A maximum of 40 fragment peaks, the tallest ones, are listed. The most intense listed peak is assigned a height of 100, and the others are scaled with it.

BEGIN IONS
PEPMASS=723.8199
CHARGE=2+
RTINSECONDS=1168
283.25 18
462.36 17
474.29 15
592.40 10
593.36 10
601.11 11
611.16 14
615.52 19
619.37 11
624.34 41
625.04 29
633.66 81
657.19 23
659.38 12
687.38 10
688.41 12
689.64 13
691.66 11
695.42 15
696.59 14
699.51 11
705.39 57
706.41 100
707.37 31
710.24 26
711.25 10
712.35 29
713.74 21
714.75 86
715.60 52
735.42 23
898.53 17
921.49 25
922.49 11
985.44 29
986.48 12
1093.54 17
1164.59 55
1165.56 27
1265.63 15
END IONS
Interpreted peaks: 283.25 y2 +TY, 712.35 y7, 898.53 y9 +GE, 985.44 y10 +S, 462.36 b4, 735.42 b7 +SGE, 921.49 b9 +GE, 1093.54 b11 +GD, 1164.59 b12 +A, 1265.63 b13 +T, 633.66 b13++, 714.75 prec-H2O++, 922.49 b9 isotope, 986.48 y10 isotope, 1165.56 b12 isotope
Peptide call: KFSVSGEGEGDATY
Match confidence: very strong
Chemical formula: C62H91N15O25
Intensity explained: 44%
Backbone bonds with an ion: 7 of 13
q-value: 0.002
Protein: Green fluorescent protein (GFP, P42212)
Residues: 26-39
Taxon: Aequorea victoria

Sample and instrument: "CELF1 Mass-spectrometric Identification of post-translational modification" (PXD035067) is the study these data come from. Biological source: Homo sapiens. Conditions of this sample: strain: MCF-10A; material: cells, GFP-CELF1 immunoprecipitate gel band; genotype: overexpression of GFP-tagged wild-type CELF1; extract: chymotrypsin digest. Proteolytic enzyme: chymotrypsin. The instrument in this experiment was Orbitrap Fusion Lumos; ions were fragmented by CID. Low-resolution MS/MS; allow 0.5 m/z on fragment masses.